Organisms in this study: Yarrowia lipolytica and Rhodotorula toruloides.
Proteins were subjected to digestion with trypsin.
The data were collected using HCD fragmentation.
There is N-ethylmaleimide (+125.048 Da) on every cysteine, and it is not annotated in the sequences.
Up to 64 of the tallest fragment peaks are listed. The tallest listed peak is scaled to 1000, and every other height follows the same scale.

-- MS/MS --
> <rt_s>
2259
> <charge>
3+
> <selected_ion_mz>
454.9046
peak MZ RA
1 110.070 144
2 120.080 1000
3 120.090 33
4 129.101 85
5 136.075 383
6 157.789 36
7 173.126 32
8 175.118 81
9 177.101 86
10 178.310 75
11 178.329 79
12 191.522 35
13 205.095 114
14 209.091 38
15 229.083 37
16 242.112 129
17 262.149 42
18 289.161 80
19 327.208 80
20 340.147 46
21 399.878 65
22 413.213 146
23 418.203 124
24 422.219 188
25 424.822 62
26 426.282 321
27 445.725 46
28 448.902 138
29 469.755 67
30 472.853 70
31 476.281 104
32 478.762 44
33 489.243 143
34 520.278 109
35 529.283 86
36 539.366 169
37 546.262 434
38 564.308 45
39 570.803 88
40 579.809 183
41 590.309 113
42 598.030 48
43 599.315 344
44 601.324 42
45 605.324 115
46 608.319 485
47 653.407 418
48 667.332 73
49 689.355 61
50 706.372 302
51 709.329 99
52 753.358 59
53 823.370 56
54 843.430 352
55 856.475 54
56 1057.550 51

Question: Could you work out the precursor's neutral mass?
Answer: By the relation M = (m/z − 1.00728) × 3, M is 1361.692 Da.

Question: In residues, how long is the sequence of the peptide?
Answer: It has 12 residues.

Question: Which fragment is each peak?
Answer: 175.118 -> y1, 262.149 -> y2, 476.281 -> y4, 605.324 -> y5, 706.372 -> y6, 843.430 -> y7, 422.219 -> y7(2+), 478.762 -> y8(2+), 1057.550 -> y9, 529.283 -> y9(2+), 579.809 -> y10(2+), 608.319 -> y11(2+), 205.095 -> b2, 520.278 -> b5, 413.213 -> y7-H2O(2+), 469.755 -> y8-H2O(2+), 570.803 -> y10-H2O(2+), 599.315 -> y11-H2O(2+), 177.101 -> a2, 448.902 -> parent-H2O(3+), 110.070 -> H immonium, 120.080 -> F immonium

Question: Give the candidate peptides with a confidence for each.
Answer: FGTTIHTETISR
Conf.: secure, 99%
Also possible: none in contention

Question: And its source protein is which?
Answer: Thioredoxin reductase (AAT19DRAFT_9688, A0A2T0A2V4, Rhodotorula toruloides), residues 163 to 174; number of other genes with the same peptide: 2.

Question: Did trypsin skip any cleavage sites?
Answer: No, none.

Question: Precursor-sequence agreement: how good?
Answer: Error -1.4 ppm vs. calculated m/z 454.9053.